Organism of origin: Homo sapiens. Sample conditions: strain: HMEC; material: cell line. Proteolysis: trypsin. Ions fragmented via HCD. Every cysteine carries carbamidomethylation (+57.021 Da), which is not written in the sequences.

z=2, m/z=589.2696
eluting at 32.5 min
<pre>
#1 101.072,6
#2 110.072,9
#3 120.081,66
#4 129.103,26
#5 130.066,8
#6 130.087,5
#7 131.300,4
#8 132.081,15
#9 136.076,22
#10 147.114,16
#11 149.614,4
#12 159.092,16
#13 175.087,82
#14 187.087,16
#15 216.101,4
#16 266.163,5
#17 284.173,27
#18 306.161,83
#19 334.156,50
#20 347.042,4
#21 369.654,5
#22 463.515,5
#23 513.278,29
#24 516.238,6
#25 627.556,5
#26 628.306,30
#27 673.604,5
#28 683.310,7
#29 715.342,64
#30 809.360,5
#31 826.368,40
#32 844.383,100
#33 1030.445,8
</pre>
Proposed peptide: FWESN[+0.9840]SAAHK [confident]
Modifications: deamidation on N5 | Elemental formula: C53H72N14O17 | Monoisotopic mass: 1176.5200 Da | Matched intensity: 73% | Protein match: RRP12-like protein (RRP12, Q5JTH9) | Protein positions: 113-122 | Species: Homo sapiens
Peak annotations: H immonium = 110.072; F immonium = 120.081; y1-H2O = 129.103; y1-NH3 = 130.087; y1 = 147.114; W immonium = 159.092; y2-H2O = 266.163; y2 = 284.173; a2 = 306.161; b2 = 334.156; y5 = 513.278; y6 = 628.306; y7 = 715.342; y8-H2O = 826.368; y8 = 844.383